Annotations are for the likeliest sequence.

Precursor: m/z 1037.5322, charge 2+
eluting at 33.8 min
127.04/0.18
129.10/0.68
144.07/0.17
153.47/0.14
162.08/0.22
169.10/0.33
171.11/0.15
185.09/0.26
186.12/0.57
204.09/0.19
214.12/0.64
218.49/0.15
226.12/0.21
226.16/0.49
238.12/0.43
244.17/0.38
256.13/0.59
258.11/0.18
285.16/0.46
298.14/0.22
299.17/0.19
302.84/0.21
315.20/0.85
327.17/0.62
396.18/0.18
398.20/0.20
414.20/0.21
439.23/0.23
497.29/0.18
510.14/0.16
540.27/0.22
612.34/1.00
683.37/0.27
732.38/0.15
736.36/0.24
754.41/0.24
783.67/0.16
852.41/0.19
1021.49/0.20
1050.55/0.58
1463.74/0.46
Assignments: 169.10 (int. AP); 171.11 (int. VA); 185.09 (int. PS); 186.12 (a2); 214.12 (b2); 226.12 (int. QP); 226.16 (int. PK); 238.12 (int. APS-H2O); 256.13 (int. APS); 285.16 (b3); 298.14 (int. PAE); 315.20 (y3); 327.17 (int. APSA); 414.20 (int. PTSQ); 439.23 (int. PAGAAA); 540.27 (b6); 612.34 (y6); 683.37 (y7); 732.38 (y16++); 754.41 (y8); 1050.55 (y12); 1463.74 (y16)
Likeliest peptide: NVAPSAAPTSQPAGAAAPAEPKA
Est. probability: 90%
Mods: none
Molecular formula: C89H144N26O31
Monoisotopic mass: 2073.0491 Da
Precursor error: +0.4 ppm
Explained intensity: 69%
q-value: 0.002
Termini: one end was not made by the enzyme

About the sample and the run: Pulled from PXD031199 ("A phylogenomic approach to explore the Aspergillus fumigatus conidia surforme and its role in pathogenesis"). Experimental condition: material: conidial surface peptides (trypsin shaving); medium: potato dextrose agar. The peptides result from digestion with trypsin. Instrument of acquisition: Q Exactive HF.